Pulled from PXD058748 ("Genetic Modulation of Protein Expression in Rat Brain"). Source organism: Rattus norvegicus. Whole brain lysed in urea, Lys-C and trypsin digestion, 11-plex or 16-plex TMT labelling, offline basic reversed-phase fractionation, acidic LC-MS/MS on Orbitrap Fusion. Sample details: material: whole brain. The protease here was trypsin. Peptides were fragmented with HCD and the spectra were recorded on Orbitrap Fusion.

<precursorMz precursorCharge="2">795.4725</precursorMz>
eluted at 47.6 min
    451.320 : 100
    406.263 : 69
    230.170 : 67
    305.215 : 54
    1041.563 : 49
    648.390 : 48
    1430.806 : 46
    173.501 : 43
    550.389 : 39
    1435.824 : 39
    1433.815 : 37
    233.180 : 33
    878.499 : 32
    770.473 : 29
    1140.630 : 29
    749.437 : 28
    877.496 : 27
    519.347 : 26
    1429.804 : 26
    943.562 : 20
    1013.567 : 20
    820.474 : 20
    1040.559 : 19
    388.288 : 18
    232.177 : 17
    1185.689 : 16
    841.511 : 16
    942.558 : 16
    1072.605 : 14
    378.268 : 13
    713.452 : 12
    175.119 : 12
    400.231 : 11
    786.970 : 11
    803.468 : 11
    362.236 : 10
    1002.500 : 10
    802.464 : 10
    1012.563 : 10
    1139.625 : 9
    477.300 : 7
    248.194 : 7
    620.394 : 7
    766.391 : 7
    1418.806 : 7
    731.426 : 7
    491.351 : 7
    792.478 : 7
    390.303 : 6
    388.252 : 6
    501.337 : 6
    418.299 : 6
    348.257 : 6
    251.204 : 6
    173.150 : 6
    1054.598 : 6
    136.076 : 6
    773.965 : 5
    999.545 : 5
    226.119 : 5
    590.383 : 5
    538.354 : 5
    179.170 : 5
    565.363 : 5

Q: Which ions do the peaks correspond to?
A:
y1 451.320
y2 550.389
y3 713.452
y4 770.473
y5 841.511
y6 942.558
b1 406.263
b2 519.347
b3 648.390
b4 749.437
b5 820.474
b6 877.496
b7 1040.559
b8 1139.625
b2-H2O 501.337
b4-H2O 731.426
b5-H2O 802.464
a1 378.268
a2 491.351
a3 620.394
a5 792.478
a7 1012.563
imm(Y) 136.076
tag ion 305.215
b5-H2O M+1 803.468

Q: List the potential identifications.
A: (tmtpro)-TLETAGYVK(tmtpro)
Confidence in the match: very strong
Lower-ranked matches: none

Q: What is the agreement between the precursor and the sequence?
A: We calculate m/z 795.4734, so the error is -1.1 ppm.

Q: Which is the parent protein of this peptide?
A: Janus kinase and microtubule interacting protein 3 (Jakmip3, D3ZXX4), residues 417 to 425 (other genes whose proteins hold it: 1).

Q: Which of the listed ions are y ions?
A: y1, y2, y3, y4, y5 and y6.

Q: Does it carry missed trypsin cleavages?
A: None.